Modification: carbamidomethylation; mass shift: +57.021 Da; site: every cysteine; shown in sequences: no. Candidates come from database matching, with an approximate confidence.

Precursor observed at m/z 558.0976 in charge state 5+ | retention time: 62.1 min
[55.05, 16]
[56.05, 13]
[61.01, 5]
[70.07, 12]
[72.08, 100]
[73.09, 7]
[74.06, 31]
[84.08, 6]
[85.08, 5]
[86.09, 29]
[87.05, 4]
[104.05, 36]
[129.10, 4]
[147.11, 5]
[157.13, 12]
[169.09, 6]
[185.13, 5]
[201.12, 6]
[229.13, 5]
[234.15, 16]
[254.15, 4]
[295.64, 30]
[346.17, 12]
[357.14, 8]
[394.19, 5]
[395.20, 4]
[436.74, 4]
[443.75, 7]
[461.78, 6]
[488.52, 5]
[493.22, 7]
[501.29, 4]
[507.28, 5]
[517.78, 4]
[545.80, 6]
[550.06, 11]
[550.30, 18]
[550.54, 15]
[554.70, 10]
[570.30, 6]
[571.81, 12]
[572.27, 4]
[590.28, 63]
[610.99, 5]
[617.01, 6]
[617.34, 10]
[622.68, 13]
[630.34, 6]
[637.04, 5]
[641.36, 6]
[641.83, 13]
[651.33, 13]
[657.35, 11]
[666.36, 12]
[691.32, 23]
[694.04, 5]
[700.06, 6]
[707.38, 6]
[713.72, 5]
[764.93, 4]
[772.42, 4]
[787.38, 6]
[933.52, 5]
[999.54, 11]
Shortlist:
1. ALNDHHVLLEGTLLKPNMVTPGSDSK	fairly high, 90%
Molecular formula: C121H200N34O39S; Calculated monoisotopic mass: 2785.4433 Da; Protein: Fructose-bisphosphate aldolase (L484_013808, W9QQH1); Position in protein: 211-236; Neutral mass: 2785.452 Da
What each peak is: imm. P at 70.07, imm. V at 72.08, y1^2+ at 74.06, imm. K-NH3 at 84.08, imm. L/I at 86.09, imm. M at 104.05, y1-H2O at 129.10, a2 at 157.13, b2 at 185.13, int(VT) at 201.12, y2 at 234.15, y6^2+ at 295.64, y7^2+ at 346.17, b7^2+ at 394.19, y5 at 493.22, b9^2+ at 507.28, parent-NH3^5+ at 554.70, b10^2+ at 571.81, y6-H2O at 572.27, y6 at 590.28, b17^3+ at 622.68, b12-H2O^2+ at 641.83, b18^3+ at 666.36, y7 at 691.32, b13^2+ at 707.38, b7 at 787.38, b17^2+ at 933.52

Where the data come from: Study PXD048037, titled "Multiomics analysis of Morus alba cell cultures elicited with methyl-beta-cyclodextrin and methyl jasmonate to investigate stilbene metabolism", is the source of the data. Biological source: Morus alba. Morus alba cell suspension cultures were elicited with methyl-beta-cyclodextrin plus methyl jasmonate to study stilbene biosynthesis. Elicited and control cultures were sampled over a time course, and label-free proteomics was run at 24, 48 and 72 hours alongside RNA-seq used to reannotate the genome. Experimental condition: material: suspension culture cells; extract: total protein, phenol extraction, tryptic digest. For digestion, trypsin was used. Spectra were recorded on 6550 iFunnel Q-TOF LC/MS using CID fragmentation.